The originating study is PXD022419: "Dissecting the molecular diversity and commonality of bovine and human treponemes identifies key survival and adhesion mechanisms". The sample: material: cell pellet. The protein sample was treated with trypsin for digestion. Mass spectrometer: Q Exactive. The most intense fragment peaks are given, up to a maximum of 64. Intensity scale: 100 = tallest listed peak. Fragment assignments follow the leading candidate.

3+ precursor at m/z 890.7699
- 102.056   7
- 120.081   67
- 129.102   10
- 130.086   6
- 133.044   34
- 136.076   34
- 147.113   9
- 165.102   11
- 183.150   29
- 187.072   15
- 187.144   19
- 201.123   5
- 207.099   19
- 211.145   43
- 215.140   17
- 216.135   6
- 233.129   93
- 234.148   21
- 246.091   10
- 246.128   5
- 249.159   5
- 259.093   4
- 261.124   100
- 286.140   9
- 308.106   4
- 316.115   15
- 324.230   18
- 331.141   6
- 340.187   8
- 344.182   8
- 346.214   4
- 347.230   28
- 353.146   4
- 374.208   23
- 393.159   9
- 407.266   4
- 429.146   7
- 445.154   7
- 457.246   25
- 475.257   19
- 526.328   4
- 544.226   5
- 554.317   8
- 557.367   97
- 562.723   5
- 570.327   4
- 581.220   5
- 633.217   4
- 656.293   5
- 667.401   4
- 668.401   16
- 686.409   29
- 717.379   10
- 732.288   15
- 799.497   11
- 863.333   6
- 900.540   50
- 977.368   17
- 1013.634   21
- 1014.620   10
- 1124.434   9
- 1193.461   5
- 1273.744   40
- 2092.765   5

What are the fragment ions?
y1 = 147.11, y2 = 234.15, y3 = 347.23, y5 = 557.37, y6 = 686.41, y7 = 799.50, y8 = 900.54, y9 = 1013.63, y11 = 1273.74, b3 = 286.14, b5 = 544.23, b7 = 732.29, b8 = 863.33, b9 = 977.37, b10 = 1124.43, y1-NH3 = 130.09, y2-H2O = 216.14, y6-H2O = 668.40, a2 = 129.10, internal IP-CO = 183.15, internal GE = 187.07, internal IT-CO = 187.14, internal IS = 201.12, internal IP = 211.15, internal IT = 215.14, internal PY-CO = 233.13, internal MN = 246.09, internal EE = 259.09, internal PY = 261.12, internal FC[Carbamidomethyl] = 308.11, internal GEE = 316.12, internal PII = 324.23, internal IEP = 340.19, internal TIE = 344.18, internal IPY = 374.21, internal MNF = 393.16, internal GEEE = 445.15, internal PYIT = 475.26, internal PYITIE = 717.38, imm(E) = 102.06, imm(F) = 120.08, imm(C(cam)) = 133.04, imm(Y) = 136.08

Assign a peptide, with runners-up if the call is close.
- VGEEEGMMNFC[Carbamidomethyl]IPYITIEPIISK, probability 99%

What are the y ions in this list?
y1, y2, y3, y5, y6, y7, y8, y9 and y11.

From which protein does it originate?
Flagellar motor switch protein FliM (HMPREF9195_01568, A0AA87NQV9, Treponema medium), residues 206 to 228.